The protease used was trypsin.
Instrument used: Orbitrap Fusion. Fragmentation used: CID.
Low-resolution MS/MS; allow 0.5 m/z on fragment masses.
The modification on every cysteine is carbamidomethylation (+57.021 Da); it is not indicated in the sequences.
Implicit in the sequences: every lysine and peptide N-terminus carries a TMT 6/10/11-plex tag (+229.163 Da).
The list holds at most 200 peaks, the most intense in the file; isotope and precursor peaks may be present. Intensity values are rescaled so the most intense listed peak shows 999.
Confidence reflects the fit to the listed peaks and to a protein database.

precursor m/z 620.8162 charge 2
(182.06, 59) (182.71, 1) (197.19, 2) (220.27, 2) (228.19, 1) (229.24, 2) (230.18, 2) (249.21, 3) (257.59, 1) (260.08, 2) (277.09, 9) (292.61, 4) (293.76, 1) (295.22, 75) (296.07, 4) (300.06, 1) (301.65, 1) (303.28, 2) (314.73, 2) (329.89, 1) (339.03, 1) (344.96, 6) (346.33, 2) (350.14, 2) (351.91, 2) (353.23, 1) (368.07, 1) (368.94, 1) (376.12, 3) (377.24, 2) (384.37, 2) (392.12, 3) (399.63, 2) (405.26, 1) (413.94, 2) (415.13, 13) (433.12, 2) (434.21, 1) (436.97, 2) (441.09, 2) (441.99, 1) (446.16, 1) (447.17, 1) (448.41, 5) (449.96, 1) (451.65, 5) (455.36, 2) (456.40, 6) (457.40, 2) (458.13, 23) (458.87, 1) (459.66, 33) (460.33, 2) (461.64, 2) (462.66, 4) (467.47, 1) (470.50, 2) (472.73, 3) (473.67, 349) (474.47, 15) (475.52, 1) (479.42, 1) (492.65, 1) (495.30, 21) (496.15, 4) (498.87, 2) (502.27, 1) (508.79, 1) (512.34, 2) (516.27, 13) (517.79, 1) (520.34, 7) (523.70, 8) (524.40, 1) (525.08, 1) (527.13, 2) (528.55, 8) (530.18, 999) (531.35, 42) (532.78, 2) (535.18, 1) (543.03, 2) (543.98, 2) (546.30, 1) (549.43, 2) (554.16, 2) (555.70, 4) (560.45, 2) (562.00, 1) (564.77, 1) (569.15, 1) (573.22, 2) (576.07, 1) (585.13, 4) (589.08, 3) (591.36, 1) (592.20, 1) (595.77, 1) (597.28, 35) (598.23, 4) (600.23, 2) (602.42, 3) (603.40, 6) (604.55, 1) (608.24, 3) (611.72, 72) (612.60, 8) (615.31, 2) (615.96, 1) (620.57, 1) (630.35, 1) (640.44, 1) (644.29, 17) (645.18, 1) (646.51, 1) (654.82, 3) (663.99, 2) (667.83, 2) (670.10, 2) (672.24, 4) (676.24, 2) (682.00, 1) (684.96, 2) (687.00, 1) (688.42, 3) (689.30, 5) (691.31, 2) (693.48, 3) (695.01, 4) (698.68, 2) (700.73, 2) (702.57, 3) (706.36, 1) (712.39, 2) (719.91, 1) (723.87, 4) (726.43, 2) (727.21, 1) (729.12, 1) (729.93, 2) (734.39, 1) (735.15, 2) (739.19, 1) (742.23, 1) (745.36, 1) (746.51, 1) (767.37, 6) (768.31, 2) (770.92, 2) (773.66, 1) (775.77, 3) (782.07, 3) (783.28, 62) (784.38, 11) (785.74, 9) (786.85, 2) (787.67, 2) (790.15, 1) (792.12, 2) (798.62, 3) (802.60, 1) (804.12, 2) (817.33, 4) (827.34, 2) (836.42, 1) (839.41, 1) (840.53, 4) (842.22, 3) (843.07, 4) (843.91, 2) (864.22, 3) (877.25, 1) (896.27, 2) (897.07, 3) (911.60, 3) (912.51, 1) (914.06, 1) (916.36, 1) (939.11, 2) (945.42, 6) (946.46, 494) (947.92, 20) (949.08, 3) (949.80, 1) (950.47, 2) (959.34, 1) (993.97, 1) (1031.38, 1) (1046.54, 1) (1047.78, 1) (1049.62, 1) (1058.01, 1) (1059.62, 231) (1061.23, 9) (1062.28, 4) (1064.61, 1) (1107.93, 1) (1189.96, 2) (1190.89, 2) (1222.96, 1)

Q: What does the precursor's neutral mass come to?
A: From (m/z − 1.00728) × 2 we get 1239.618 Da.

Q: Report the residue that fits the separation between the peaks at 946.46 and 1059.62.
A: Gap of 113.16 observed, consistent with residue mass 113.08 for leucine or isoleucine (L/I).

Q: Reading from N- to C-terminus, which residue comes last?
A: Y = tyrosine.

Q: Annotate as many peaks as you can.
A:
| m/z | ion |
|---|---|
| 182.06 | y1 +Y |
| 295.22 | y2 +L |
| 458.13 | y3 +Y |
| 597.28 | b3 +FGY |
| 783.28 | b4 +W |
| 946.46 | b5 +Y |
| 1059.62 | b6 +L |
| 611.72 | p-H2O++ |
| 598.23 | b3 M+1 |
| 784.38 | b4 M+1 |

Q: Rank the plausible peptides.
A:
  FGYWYLY | 99%

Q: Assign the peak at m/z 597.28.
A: Peak m/z 597.28 -> b3: the first 3 residues (FGY), charge 1+.

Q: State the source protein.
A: pyruvate dehydrogenase (NADP(+)) (B0F472), residues 1101 to 1107; the same sequence is also encoded elsewhere (other genes: 1).

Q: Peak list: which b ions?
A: b3, b4, b5 and b6.

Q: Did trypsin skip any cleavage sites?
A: None.